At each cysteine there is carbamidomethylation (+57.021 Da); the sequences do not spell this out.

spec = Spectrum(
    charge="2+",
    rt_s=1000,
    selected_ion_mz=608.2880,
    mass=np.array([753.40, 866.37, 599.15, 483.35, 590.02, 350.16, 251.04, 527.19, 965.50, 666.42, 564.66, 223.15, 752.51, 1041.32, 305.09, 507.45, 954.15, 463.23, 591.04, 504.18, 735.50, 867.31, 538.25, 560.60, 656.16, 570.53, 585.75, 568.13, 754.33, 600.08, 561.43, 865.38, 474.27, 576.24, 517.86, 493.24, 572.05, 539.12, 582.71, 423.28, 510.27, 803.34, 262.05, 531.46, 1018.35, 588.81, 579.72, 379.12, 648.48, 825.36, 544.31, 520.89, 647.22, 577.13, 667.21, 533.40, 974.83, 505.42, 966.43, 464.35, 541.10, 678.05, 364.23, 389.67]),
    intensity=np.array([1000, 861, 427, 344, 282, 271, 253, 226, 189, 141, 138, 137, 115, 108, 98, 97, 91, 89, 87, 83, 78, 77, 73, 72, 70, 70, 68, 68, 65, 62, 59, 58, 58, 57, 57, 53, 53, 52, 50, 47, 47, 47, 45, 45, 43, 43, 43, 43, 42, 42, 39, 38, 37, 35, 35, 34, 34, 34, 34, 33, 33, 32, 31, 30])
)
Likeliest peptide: SYVLSQM(+15.99)Q(+0.98)SR
Probability: 0.98
Other contenders: none in contention
Modifications: oxidation on M7 and deamidation on Q8
Theoretical neutral mass: 1214.5601 Da
Mass error: +1.1 ppm
Intensity explained: 60%
Backbone bonds with an ion: 9 of 9
Residues whose order the peaks leave open: none
Labelled peaks: 223.15 a2; 251.04 b2; 262.05 y2; 350.16 b3; 463.23 b4; 464.35 b4 iso1; 483.35 y8^2; 538.25 y4; 564.66 y9^2; 599.15 precursor-H2O^2; 666.42 y5; 753.40 y6; 754.33 y6 iso1; 825.36 b7; 866.37 y7; 867.31 y7 iso1; 965.50 y8; 966.43 y8 iso1; 1041.32 b9

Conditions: Source organism: Lactiplantibacillus plantarum WCFS1. Culture supernatant proteins TCA-precipitated, SDS-PAGE, five gel slices per sample, in-gel trypsin digestion, C18 cleanup, nanoLC (EASY-nLC) on LTQ Orbitrap XL, label-free quantitation. The sample: strain: WCFS1; material: culture supernatant proteins; medium: chemically defined medium; extract: TCA precipitation, SDS-PAGE gel slices; genotype: wild type; fraction: gel slice 1. Peptides were produced with trypsin as the protease. These are CID spectra. Fragment m/z values are accurate only to about 0.5.